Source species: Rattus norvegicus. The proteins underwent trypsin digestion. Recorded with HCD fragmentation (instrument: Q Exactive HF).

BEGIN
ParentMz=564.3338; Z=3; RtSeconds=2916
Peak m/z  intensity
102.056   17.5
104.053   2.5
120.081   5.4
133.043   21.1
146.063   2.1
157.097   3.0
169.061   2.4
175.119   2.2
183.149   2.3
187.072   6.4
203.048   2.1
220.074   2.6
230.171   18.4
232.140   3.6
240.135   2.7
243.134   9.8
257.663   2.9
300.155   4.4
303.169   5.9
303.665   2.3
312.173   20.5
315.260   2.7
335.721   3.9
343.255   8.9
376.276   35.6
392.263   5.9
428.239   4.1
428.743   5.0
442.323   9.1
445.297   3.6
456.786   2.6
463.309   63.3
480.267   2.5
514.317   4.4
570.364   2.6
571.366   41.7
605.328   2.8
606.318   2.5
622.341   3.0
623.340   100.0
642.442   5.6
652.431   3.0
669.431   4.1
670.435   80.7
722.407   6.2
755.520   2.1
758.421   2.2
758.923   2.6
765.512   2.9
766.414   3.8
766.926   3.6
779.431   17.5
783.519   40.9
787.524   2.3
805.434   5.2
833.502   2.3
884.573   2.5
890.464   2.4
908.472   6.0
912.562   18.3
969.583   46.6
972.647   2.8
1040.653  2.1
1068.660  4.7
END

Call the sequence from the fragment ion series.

With a charge of 3+, the precursor at m/z 564.3338 amounts to 1689.980 Da as a neutral molecule.

We read the y series from the C-terminus, starting from water plus a proton (19.018):
y1 376.276: +357.258 = K(+229.16)
y2 463.309: +87.033 = S
y3 623.340: +160.031 = C(+57.02)
y4 722.407: +99.067 = V
y5 779.431: +57.024 = G
y6 908.472: +129.041 = E
Last y -> MH+ (whole peptide): 782.51 = a gap, left open

From a start of one proton (1.007), the b ions read from the N-terminal end:
b1 343.255: +342.248 = L/I with the terminal +229.16
b2 442.323: +99.068 = V
b3 571.366: +129.043 = E
b4 670.435: +99.069 = V
b5 783.519: +113.084 = L/I
b6 912.562: +129.043 = E
b7 969.583: +57.021 = G
b8 1068.660: +99.077 = V
From: last b ion; to: whole peptide (MH+ - H2O); difference: 604.32 = a gap, left open

We match the spectrum to [+229.1629]-LVEVLEGVC[+57.0215]SK[+229.1629], calculated mass 1689.974 Da. The masses do not tell L from I, so that choice is not read from the ladders.

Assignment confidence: very high, 99%
Interpreted peaks: 102.056 immonium E, 133.043 immonium C(cam), 157.097 internal-GV, 169.061 internal-EG-H2O, 187.072 internal-EG, 230.171 tag ion, 243.134 internal-LE, 300.155 internal-LEG, 303.169 y3-H2O++, 312.173 y3++, 315.260 a1, 343.255 b1, 376.276 y1, 442.323 b2, 445.297 y2-H2O, 463.309 y2, 571.366 b3, 605.328 y3-H2O, 606.318 y3-NH3, 623.340 y3, 642.442 a4, 652.431 b4-H2O, 670.435 b4, 722.407 y4, 755.520 a5, 765.512 b5-H2O, 779.431 y5, 783.519 b5, 884.573 a6, 890.464 y6-H2O, 908.472 y6, 912.562 b6, 969.583 b7, 1040.653 a8, 1068.660 b8